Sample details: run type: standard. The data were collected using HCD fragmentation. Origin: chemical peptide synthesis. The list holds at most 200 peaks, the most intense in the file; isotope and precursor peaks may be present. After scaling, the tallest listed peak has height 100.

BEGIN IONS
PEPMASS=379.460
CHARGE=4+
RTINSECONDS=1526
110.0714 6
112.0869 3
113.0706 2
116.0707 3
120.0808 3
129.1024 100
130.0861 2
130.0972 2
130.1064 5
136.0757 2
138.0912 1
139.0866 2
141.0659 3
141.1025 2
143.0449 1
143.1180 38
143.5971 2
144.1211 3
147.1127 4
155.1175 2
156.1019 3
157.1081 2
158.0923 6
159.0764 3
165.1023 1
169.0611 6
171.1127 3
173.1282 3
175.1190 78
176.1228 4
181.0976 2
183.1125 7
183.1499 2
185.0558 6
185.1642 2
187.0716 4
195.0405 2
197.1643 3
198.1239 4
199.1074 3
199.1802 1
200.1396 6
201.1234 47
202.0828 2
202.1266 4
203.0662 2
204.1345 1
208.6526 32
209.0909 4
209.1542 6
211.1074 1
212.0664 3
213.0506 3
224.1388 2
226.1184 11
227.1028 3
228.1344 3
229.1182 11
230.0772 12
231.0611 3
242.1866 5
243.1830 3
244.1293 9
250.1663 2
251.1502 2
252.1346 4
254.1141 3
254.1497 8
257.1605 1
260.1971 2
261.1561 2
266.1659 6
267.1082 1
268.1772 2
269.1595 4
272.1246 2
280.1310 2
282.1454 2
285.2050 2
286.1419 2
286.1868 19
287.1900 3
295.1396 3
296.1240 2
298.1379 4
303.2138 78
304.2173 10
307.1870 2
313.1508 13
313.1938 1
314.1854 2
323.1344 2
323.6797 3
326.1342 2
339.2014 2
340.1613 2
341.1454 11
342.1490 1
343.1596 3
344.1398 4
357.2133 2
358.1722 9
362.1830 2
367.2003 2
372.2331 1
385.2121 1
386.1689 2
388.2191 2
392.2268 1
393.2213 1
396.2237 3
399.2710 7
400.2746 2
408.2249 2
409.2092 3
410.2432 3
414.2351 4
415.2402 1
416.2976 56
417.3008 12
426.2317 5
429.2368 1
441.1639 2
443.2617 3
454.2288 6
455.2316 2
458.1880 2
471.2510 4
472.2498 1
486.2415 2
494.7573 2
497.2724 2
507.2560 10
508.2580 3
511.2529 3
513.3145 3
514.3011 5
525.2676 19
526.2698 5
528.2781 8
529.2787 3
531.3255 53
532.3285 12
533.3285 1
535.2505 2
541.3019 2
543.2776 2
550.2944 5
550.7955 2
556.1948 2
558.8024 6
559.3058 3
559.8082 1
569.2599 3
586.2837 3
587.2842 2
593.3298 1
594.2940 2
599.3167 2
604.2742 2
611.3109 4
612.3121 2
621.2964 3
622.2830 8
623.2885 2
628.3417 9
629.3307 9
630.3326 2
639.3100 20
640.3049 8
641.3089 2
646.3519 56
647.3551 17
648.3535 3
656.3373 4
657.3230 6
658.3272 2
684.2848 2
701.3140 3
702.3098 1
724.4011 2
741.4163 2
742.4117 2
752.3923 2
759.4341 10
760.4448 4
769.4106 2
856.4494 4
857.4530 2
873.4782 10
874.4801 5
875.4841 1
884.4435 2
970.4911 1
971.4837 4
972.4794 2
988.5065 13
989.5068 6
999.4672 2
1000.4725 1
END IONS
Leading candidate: VEGIKDNLDDIKR
Confidence: confident, 99%
Bonds covered: 11 of 12
Residues the ladder does not order: V1-E2
Annotated peaks: 112.0869 is imm. R-NH3 | 143.1180 is internal-GI-CO | 143.5971 is y2-NH3^2 | 144.1211 is internal-GI-CO isotope | 157.1081 is y1-H2O | 158.0923 is y1-NH3 | 159.0764 is internal-EG-CO | 169.0611 is internal-EG-H2O | 171.1127 is internal-GI | 175.1190 is y1 | 176.1228 is y1 isotope | 187.0716 is internal-EG | 200.1396 is y3-NH3^2 | 201.1234 is a2 | 202.0828 is internal-DN-CO | 202.1266 is a2 isotope | 203.0662 is internal-DD-CO | 208.6526 is y3^2 | 209.1542 is y3^2 isotope | 211.1074 is b2-H2O | 228.1344 is internal-NL | 229.1182 is b2 | 230.0772 is internal-DN | 231.0611 is internal-DD | 242.1866 is internal-IK | 244.1293 is internal-KD | 257.1605 is y4-H2O^2 | 266.1659 is y4^2 | 285.2050 is y2-H2O | 286.1419 is b3 | 286.1868 is y2-NH3 | 287.1900 is y2-NH3 isotope | 303.2138 is y2 | 304.2173 is y2 isotope | 323.6797 is y5^2 | 343.1596 is internal-DNL | 357.2133 is internal-IKD | 358.1722 is internal-KDN | 399.2710 is y3-NH3 | 400.2746 is y3-NH3 isotope | 414.2351 is internal-GIKD | 415.2402 is internal-GIKD isotope | 416.2976 is y3 | 417.3008 is y3 isotope | 426.2317 is b8-H2O^2 | 458.1880 is internal-DNLD | 486.2415 is y8-NH3^2 | 494.7573 is y8^2 | 513.3145 is y4-H2O | 514.3011 is y4-NH3 | 531.3255 is y4 | 532.3285 is y4 isotope | 533.3285 is y4 2nd isotope | 550.2944 is y9-NH3^2 | 550.7955 is y9-NH3^2 isotope | 558.8024 is y9^2 | 559.3058 is y9^2 isotope | 559.8082 is y9^2 2nd isotope | 628.3417 is y5-H2O | 629.3307 is y5-NH3 | 630.3326 is y5-NH3 isotope | 646.3519 is y5 | 647.3551 is y5 isotope | 648.3535 is y5 2nd isotope | 742.4117 is y6-NH3 | 759.4341 is y6 | 856.4494 is y7-NH3 | 857.4530 is y7-NH3 isotope | 873.4782 is y7 | 874.4801 is y7 isotope | 875.4841 is y7 2nd isotope | 970.4911 is y8-H2O | 971.4837 is y8-NH3 | 972.4794 is y8-NH3 isotope | 988.5065 is y8 | 989.5068 is y8 isotope